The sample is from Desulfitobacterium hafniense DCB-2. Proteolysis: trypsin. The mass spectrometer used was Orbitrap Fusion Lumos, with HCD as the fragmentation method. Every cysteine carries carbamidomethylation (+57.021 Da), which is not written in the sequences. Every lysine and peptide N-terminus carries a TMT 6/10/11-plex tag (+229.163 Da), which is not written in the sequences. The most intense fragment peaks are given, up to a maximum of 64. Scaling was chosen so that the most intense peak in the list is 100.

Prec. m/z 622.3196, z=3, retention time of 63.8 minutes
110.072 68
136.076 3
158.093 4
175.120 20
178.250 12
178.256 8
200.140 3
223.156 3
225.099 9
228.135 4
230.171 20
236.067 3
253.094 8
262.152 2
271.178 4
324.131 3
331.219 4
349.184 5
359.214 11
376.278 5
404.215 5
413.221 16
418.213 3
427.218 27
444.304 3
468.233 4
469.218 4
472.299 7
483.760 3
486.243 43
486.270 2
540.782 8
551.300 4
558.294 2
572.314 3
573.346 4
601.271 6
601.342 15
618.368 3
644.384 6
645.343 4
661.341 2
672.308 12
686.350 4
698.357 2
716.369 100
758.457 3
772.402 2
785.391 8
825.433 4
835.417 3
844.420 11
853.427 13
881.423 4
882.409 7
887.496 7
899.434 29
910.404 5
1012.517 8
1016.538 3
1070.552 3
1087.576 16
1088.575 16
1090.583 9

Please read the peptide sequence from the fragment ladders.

Charge 3+ and m/z 622.3196 put the neutral mass of the precursor at 1863.937 Da.

y ions, from the C-terminus, starting at water plus a proton (19.018):
y1 175.120: +156.102 = R
y2 262.152: +87.032 = S
y3 349.184: +87.032 = S
y4 486.243: +137.059 = H
y5 601.271: +115.028 = D
y6 672.308: +71.037 = A
y7 785.391: +113.083 = L/I
y8 899.434: +114.043 = N
y9 1012.517: +113.083 = L/I
Delta mass, final y ion to intact peptide (MH+): 852.43 = a gap that this step does not resolve

b-ion ladder, read starting at the N-terminus, from a single proton (1.007):
b1 359.214: +358.207 = perhaps E, after taking off the terminal +229.16
b2 472.299: +113.085 = L/I
b3 601.342: +129.043 = E
b4 716.369: +115.027 = D
b5 853.427: +137.058 = H

What the steps support is <358.207>LEDHLNLADHSSR; they leave the rest open. L is written for L/I.

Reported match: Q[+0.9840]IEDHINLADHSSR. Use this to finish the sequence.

Gap 358.207 -> [+229.1629]-Q[+0.9840] (358.206)
The whole peptide comes to 1863.928 Da, against 1863.937 measured.

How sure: 0.99
Peak identities: 110.072 -> immonium H, 158.093 -> y1-17, 175.120 -> y1, 200.140 -> int. IN-28, 225.099 -> int. HS, 228.135 -> int. IN, 230.171 -> cleaved tag, 253.094 -> int. DH, 262.152 -> y2, 324.131 -> int. ADH, 331.219 -> a1, 349.184 -> y3, 359.214 -> b1, 418.213 -> b5-18(2+), 427.218 -> b5(2+), 444.304 -> a2, 468.233 -> y4-18, 469.218 -> y4-17, 472.299 -> b2, 483.760 -> b6(2+), 486.243 -> y4, 540.782 -> b7(2+), 573.346 -> a3, 601.271 -> y5, 601.342 -> b3, 672.308 -> y6, 698.357 -> b4-18, 716.369 -> b4, 785.391 -> y7, 825.433 -> a5, 835.417 -> b5-18, 853.427 -> b5, 881.423 -> y8-18, 882.409 -> y8-17, 899.434 -> y8, 1012.517 -> y9